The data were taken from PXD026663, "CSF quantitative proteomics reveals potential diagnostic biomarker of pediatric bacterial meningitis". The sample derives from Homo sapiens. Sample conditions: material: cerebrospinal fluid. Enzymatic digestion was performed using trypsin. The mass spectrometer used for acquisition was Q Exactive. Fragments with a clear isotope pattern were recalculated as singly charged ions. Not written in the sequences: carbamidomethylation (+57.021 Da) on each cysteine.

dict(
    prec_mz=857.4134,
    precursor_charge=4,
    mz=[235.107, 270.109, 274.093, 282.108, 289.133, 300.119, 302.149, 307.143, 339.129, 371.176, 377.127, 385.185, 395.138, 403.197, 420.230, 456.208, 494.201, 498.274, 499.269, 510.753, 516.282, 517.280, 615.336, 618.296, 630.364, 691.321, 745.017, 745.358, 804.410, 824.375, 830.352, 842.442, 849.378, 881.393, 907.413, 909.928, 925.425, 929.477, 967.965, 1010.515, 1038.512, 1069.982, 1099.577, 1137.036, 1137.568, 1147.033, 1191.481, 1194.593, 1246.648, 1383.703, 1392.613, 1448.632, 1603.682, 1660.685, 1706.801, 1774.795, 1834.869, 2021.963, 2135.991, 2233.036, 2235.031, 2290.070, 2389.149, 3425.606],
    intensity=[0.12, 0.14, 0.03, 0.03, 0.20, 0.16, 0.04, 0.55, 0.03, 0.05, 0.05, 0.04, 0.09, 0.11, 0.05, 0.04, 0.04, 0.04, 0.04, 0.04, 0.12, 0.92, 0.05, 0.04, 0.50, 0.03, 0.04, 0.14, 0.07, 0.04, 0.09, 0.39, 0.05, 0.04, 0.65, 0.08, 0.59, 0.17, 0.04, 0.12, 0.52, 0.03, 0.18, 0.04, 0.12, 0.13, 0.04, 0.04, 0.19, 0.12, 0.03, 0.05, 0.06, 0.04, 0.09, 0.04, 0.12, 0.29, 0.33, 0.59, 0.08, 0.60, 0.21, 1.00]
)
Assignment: FSCKPGFTIVGPN(+0.98)SVQCYHFGLSPDLPICK
Reliability: medium
Other candidates: FSCKPGFTIVGPNSVQ(+0.98)CYHFGLSPDLPICK (very low)
Too few site-determining ions to place the modification firmly.
Protein match: Complement factor H (CFH, P08603)
Peak assignments (best match): b2 235.107, int(GPN(+0.98)) 270.109, int(PN(+0.98)S-H2O) 282.108, y2-H2O 289.133, int(PN(+0.98)S) 300.119, int(PGF) 302.149, y2 307.143, int(PIC) 371.176, b3-H2O 377.127, b3 395.138, y3-NH3 403.197, y3 420.230, y4-H2O 499.269, b9-H2O^2+ 510.753, int(PGFTI) 516.282, y4 517.280, y5 630.364, y19^3+ 745.017, b7 824.375, y7 842.442, b8-H2O 907.413, b8 925.425, y8 929.477, a9 1010.515, b9 1038.512, y10 1099.577, y20-NH3^2+ 1137.036, b10 1137.568, b11 1194.593, y11 1246.648, y12 1383.703, y14 1706.801, y15 1834.869, y18 2135.991, y19 2233.036, y20 2290.070, y21 2389.149